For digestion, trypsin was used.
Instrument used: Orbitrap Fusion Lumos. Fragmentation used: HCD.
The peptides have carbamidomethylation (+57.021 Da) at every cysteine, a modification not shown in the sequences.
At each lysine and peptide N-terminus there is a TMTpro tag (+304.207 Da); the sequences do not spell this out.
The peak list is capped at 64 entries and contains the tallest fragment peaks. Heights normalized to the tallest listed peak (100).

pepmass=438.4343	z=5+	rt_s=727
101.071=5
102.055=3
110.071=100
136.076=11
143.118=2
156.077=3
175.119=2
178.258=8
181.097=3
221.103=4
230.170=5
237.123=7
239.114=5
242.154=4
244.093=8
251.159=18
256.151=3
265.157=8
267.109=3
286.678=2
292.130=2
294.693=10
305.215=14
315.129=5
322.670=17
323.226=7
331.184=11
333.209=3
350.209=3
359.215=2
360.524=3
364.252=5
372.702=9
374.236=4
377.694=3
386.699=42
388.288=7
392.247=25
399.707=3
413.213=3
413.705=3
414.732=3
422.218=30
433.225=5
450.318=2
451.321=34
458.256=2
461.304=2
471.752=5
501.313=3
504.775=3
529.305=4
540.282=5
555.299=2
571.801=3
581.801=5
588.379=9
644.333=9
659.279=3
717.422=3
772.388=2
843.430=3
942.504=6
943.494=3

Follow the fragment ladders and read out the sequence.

The precursor ion (m/z 438.4343, charge 5+) has a neutral mass of 2187.135 Da.

The y series goes from the C-terminus, and its starting value is water plus a proton (19.018):
y1 451.321: +432.303 = K(+304.21)
y2 588.379: +137.058 = H
y3 717.422: +129.043 = E
Between the last y ion and the whole peptide (MH+): 1470.72 = residues not identified by this step

b series read N-terminus first; origin at a proton (1.007):
b1 392.247: +391.240 = S with the terminal +304.21
b2 529.305: +137.058 = H
b3 644.333: +115.028 = D
b4 772.388: +128.055 = Q
b5 843.430: +71.042 = A
b6 942.504: +99.074 = V

From b 942.504, y 717.422 and the neutral mass: 529.22 = residues not identified by this step

From these steps alone: SHDQAV<529.22>EHK.

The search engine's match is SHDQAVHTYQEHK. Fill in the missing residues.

529.22 Da is HTYQ, whose residues add up to 529.228.
Its calculated mass is 2187.132 Da, and the precursor gives 2187.135.

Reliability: almost certain
Peak assignments:
immonium Q	101.071
immonium E	102.055
immonium H	110.071
immonium Y	136.076
int(HT-H2O)	221.103
int(HT)	239.114
int(DQ)	244.093
b2-H2O++	256.151
b2++	265.157
int(EH)	267.109
int(YQ)	292.130
y2++	294.693
intact tag	305.215
int(DQA)	315.129
b3++	322.670
y3-H2O++	350.209
y3++	359.215
b7+++	360.524
a1	364.252
b4-H2O++	377.694
b4++	386.699
b1	392.247
b5-H2O++	413.213
b5-NH3++	413.705
y4-NH3++	414.732
b5++	422.218
y1	451.321
b6++	471.752
a2	501.313
y5++	504.775
b2	529.305
b7++	540.282
y6++	555.299
b8-H2O++	581.801
y2	588.379
b3	644.333
y3	717.422
b4	772.388
b5	843.430
b6	942.504